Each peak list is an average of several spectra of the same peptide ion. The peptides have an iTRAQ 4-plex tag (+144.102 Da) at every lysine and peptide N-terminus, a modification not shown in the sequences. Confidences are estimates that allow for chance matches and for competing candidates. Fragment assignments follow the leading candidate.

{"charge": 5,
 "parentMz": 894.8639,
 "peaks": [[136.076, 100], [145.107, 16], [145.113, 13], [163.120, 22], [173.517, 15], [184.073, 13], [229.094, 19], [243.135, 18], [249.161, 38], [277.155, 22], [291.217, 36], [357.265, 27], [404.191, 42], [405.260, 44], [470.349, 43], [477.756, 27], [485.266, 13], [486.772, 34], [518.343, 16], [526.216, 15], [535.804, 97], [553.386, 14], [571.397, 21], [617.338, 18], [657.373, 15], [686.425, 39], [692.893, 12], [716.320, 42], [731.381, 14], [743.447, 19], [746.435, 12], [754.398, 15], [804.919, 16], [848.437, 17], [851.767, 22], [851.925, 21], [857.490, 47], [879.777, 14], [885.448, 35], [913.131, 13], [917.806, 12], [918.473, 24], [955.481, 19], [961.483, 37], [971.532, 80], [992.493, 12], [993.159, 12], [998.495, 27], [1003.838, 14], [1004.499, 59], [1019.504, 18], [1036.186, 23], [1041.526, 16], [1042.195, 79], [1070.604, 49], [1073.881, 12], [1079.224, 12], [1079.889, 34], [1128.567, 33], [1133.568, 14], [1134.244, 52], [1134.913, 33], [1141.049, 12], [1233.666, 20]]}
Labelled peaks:
291.22,y_1 +K
405.26,y_2 +N
518.34,y_3 +I
746.44,y_5 +NN
754.40,y_10(2+)
804.92,y_11(2+) +T
848.44,y_12(2+) +S
1019.50,y_15(2+) +NNN
1141.05,y_17(2+) +NE
851.77,y_18(3+) +K
885.45,y_19(3+) +T
918.47,y_20(3+) +V
961.48,y_21(3+) +E
1004.50,y_22(3+) +E
1042.20,y_23(3+) +L
1079.89,y_24(3+) +I
1134.24,y_25(3+) +Y
357.27,b_2 +IV
470.35,b_3 +L
571.40,b_4 +T
686.43,b_5 +D
743.45,b_6 +G
857.49,b_7 +N
971.53,b_8 +N
1070.60,b_9 +V
1233.67,b_10 +Y
553.39,b_4-H2O
229.09,int(NN)
243.14,int(LE)
249.16,int(YI-CO)
277.16,int(YI)
485.27,int(ILEE)
617.34,int(TKNE)
136.08,immonium Y
145.11,intact tag
Best candidate: IVLTDGNNVYILEEVTKNENNNSTMNKDENNINK (99%)
PTMs: only the fixed ones
Theoretical neutral mass: 4469.2831 Da

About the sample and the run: The origin of the sample is Plasmodium falciparum. The spectra were recorded with HCD fragmentation.